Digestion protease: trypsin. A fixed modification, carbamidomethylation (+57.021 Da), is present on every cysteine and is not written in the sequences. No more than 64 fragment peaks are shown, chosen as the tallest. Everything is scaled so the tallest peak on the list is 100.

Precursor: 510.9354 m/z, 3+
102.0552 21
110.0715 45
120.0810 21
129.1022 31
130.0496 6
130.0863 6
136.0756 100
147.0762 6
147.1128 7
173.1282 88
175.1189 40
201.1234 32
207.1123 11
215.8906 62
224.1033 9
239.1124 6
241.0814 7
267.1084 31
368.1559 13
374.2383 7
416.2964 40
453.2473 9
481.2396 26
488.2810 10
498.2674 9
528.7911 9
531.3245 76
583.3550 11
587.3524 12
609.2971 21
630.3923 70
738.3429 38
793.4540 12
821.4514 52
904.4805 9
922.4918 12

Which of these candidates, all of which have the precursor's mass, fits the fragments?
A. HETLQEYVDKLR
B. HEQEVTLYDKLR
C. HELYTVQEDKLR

Candidate A. The b and y ions that match come to 11 for A, 4 for B and 4 for C.

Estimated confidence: confident
Annotated peaks:
* 175.12 = y(1) +R
* 416.30 = y(3) +KL
* 531.32 = y(4) +D
* 630.39 = y(5) +V
* 793.45 = y(6) +Y
* 922.49 = y(7) +E
* 267.11 = b(2) +HE
* 368.16 = b(3) +T
* 481.24 = b(4) +L
* 609.30 = b(5) +Q
* 738.34 = b(6) +E
* 904.48 = y(7)-18
* 239.11 = a(2)
* 453.25 = a(4)
* 102.06 = imm. E
* 110.07 = imm. H
* 136.08 = imm. Y